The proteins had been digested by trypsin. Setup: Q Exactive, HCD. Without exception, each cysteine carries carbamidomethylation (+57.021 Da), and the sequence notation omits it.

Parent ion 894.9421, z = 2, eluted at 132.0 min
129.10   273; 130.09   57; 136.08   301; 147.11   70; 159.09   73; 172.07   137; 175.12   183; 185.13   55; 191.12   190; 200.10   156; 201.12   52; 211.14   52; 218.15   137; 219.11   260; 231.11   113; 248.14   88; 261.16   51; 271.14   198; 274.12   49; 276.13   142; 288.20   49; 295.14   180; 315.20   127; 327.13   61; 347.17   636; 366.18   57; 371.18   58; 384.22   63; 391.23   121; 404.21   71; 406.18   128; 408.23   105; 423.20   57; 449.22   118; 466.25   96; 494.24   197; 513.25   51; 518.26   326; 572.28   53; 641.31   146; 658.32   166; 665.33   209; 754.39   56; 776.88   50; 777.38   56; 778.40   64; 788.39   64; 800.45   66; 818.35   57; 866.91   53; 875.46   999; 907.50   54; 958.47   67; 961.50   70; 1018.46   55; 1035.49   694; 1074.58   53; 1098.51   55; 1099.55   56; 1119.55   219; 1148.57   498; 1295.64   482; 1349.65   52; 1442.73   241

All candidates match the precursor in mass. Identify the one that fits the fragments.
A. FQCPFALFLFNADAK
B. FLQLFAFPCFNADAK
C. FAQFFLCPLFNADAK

C, i.e. FAQFFLCPLFNADAK.

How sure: very strong, 99%
Fragment annotation:
| m/z | ion |
|---|---|
| 129.10 | y1-18 |
| 130.09 | y1-17 |
| 147.11 | y1 |
| 191.12 | a2 |
| 200.10 | int AQ |
| 201.12 | y2-17 |
| 211.14 | int PL |
| 218.15 | y2 |
| 219.11 | b2 |
| 248.14 | int QF-28 |
| 261.16 | int FL |
| 274.12 | int LC |
| 276.13 | int QF |
| 295.14 | int FF |
| 347.17 | b3 |
| 371.18 | int LCP |
| 404.21 | y4 |
| 408.23 | int FFL |
| 423.20 | int QFF |
| 494.24 | b4 |
| 518.26 | y5 |
| 641.31 | b5 |
| 658.32 | int PLFNAD |
| 665.33 | y6 |
| 754.39 | b6 |
| 776.88 | y13-18^2 |
| 777.38 | y13-17^2 |
| 778.40 | y7 |
| 875.46 | y8 |
| 1018.46 | y9-17 |
| 1035.49 | y9 |
| 1148.57 | y10 |
| 1295.64 | y11 |
| 1442.73 | y12 |